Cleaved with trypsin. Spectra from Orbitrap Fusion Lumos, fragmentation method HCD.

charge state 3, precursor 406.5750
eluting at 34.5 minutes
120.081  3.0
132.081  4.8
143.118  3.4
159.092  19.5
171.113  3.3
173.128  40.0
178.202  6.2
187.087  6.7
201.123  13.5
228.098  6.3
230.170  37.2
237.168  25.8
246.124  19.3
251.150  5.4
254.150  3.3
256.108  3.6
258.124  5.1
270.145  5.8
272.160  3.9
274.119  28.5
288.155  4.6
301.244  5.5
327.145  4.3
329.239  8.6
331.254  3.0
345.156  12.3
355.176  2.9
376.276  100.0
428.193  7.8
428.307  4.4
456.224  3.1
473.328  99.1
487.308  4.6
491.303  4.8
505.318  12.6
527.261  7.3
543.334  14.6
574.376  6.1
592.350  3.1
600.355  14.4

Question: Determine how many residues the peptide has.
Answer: Number of residues: 9.

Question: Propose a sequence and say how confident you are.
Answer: TVSWAVTPK(tmt)
Confidence: near certain, 98%

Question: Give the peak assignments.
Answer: 143.118 (internal-AV-CO), 159.092 (immonium W), 171.113 (internal-AV), 173.128 (a2), 201.123 (b2), 230.170 (tag ion), 237.168 (y2++), 246.124 (internal-SW-CO), 254.150 (internal-AVT-H2O), 256.108 (internal-SW-H2O), 258.124 (internal-WA), 270.145 (b3-H2O), 272.160 (internal-AVT), 274.119 (internal-SW), 288.155 (b3), 327.145 (internal-SWA-H2O), 345.156 (internal-SWA), 376.276 (y1), 456.224 (b4-H2O), 473.328 (y2), 527.261 (b5-H2O), 574.376 (y3)